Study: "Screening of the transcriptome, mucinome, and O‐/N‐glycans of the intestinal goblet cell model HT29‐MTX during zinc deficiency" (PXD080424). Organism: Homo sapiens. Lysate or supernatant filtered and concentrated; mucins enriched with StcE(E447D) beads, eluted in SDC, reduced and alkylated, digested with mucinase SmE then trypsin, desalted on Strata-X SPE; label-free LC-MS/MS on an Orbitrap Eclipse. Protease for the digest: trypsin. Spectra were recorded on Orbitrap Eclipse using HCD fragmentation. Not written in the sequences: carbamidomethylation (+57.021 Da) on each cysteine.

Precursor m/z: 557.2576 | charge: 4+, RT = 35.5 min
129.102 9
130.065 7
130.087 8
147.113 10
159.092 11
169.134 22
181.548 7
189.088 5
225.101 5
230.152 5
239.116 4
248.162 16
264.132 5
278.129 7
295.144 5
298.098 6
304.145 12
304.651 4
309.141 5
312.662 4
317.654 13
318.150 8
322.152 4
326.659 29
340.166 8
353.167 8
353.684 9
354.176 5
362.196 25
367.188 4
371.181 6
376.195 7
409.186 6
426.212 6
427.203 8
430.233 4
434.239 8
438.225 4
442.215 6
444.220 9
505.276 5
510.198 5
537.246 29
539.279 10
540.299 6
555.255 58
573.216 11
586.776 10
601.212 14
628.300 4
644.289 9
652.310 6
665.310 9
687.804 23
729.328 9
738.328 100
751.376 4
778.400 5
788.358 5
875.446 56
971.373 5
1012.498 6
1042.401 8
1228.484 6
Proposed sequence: TTHSQPVTSDCHPLCAWTK 99%
PTMs: only the fixed ones; Elemental formula: C94H144N28O31S2; Monoisotopic mass: 2224.9994 Da; Mass error: +0.9 ppm; Share of listed intensity explained: 71%; Bond coverage: 16 of 18; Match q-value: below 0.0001; Protein's organism: Homo sapiens; Measured neutral mass: 2225.001 Da; Residues whose order the peaks leave open: T1-H3
Explained peaks:
129.102 9 y1-H2O
130.065 7 ?
130.087 8 y1-NH3
147.113 10 y1
159.092 11 immonium W
169.134 22 ?
181.548 7 ?
189.088 5 int. TS
225.101 5 int. HS
230.152 5 y2-H2O
239.116 4 int. TH
248.162 16 y2
264.132 5 ?
278.129 7 b5++
295.144 5 ?
298.098 6 int. CH
304.145 12 ?
304.651 4 ?
309.141 5 ?
312.662 4 ?
317.654 13 b6-H2O++
318.150 8 b6-NH3++
322.152 4 b3-H2O
326.659 29 b6++
340.166 8 b3
353.167 8 ?
353.684 9 ?
354.176 5 ?
362.196 25 ?
367.188 4 b7-H2O++
371.181 6 ?
376.195 7 b7++
409.186 6 b4-H2O
426.212 6 ?
427.203 8 b4
430.233 4 ?
434.239 8 y3
438.225 4 y7++
442.215 6 int. PLCA
444.220 9 ?
505.276 5 y4
510.198 5 ?
537.246 29 b5-H2O
539.279 10 ?
540.299 6 ?
555.255 58 b5
573.216 11 ?
586.776 10 y9++
601.212 14 ?
628.300 4 ?
644.289 9 y10++
652.310 6 b6
665.310 9 y5
687.804 23 y11++
729.328 9 y12-H2O++
738.328 100 y12++
751.376 4 b7
778.400 5 y6
788.358 5 ?
875.446 56 y7
971.373 5 ?
1012.498 6 y8
1042.401 8 ?
1228.484 6 ?